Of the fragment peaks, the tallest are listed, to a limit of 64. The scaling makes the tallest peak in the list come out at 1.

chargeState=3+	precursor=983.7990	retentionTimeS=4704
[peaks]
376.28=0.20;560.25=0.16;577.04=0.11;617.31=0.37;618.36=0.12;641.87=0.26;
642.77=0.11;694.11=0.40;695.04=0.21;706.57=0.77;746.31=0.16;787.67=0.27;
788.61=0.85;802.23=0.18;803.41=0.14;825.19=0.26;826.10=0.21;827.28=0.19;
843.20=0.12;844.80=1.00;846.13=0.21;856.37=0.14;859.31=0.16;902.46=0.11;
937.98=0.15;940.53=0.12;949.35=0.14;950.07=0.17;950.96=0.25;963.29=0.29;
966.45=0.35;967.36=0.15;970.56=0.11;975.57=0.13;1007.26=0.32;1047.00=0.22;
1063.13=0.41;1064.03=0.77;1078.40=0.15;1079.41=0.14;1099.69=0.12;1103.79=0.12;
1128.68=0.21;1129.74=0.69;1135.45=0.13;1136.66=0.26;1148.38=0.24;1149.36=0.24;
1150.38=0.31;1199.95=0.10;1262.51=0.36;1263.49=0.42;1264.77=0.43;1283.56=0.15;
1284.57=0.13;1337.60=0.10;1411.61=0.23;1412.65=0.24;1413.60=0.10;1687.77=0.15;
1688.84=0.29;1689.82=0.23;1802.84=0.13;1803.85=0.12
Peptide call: [TMT6plex]-IDQSEFEGFEYINPLLMSAEEC[Carbamidomethyl]V
Match confidence: 90%
Mods: a TMT 6/10/11-plex tag on the N-terminus and carbamidomethylation on C22 | Molecular formula: C128[13C]4H198N27[15N]O44S2 | Monoisotopic mass: 2948.3663 Da | Error: +3.0 ppm | Matched intensity: 31% | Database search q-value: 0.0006 | Organism: Homo sapiens | Order not shown by the fragments: I1-E5, S18-V23
Fragment ions:
641.87: b9++
694.11: y6
695.04: y6 13C
787.67: b11++
802.23: b5
825.19: y7
844.80: b12++
949.35: b6
950.07: b14++
1063.13: b16++
1078.40: b7
1128.68: b17++
1135.45: b8
1148.38: y10
1262.51: y11
1411.61: b10
1412.65: b10 13C
1687.77: b12

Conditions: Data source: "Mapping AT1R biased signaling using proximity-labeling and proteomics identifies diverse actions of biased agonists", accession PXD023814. Source species: Homo sapiens. Sample conditions: material: cells (streptavidin-enriched proximity-labeled proteins); genotype: doxycycline-inducible AT1R-APEX overexpression; extract: biotin-streptavidin enrichment; method: TMT multiplexed labeling, Orbitrap. Enzyme: trypsin. Fragmentation method: CID. Fragment tolerance: 0.5 m/z.